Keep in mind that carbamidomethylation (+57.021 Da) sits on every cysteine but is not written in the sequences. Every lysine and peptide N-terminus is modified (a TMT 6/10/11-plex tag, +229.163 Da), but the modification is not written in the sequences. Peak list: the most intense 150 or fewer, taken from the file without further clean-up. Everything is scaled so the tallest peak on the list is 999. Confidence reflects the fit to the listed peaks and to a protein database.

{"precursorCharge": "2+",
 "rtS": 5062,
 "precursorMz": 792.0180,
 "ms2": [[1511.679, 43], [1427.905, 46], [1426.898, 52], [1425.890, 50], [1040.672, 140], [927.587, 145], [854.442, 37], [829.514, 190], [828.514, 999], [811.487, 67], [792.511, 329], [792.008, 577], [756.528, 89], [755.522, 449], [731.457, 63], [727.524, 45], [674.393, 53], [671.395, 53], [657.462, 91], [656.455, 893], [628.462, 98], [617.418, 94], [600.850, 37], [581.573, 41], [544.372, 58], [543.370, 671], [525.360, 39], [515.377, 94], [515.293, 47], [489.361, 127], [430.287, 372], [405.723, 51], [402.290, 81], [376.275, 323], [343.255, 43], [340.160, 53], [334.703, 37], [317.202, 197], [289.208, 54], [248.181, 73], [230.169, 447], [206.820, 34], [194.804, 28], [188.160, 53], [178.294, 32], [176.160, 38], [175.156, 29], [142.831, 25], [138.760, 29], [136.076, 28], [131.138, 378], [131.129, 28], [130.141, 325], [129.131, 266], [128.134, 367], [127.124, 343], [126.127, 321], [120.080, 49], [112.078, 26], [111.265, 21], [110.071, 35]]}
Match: SLLLVPNGALK (confidence 99%)
Modifications: only the fixed ones | Formula: C68[13C]8H133N15[15N]2O18 | Theoretical neutral mass: 1582.0224 Da | Mass error: -0.6 ppm | Explained intensity: 80% | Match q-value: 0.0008 | Measured neutral mass: 1582.021 Da | Order not shown by the fragments: G8-A9
Peak labels:
* 376.275 = y1
* 489.361 = y2
* 617.418 = y4
* 731.457 = y5
* 828.514 = y6
* 927.587 = y7
* 1040.672 = y8
* 317.202 = b1
* 430.287 = b2
* 543.370 = b3
* 656.455 = b4
* 755.522 = b5
* 811.487 = y6-NH3
* 525.360 = b3-H2O
* 289.208 = a1
* 402.290 = a2
* 515.377 = a3
* 628.462 = a4
* 727.524 = a5
* 340.160 = internal PNGA
* 230.169 = whole tag
* 126.127 = reporter
* 127.124 = reporter
* 128.134 = reporter
* 129.131 = reporter
* 130.141 = reporter
* 131.138 = reporter
* 544.372 = b3 isotope
* 657.462 = b4 isotope
* 756.528 = b5 isotope
* 829.514 = y6 isotope

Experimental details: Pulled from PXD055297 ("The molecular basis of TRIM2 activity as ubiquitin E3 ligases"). The study's record names Homo sapiens and Mus musculus. The sample: method: TMT isobaric labelling, high pH reversed-phase fractionation, nanoLC-MS/MS DDA; fraction: fraction 7. Protease for the digest: trypsin. Spectra were acquired by HCD fragmentation.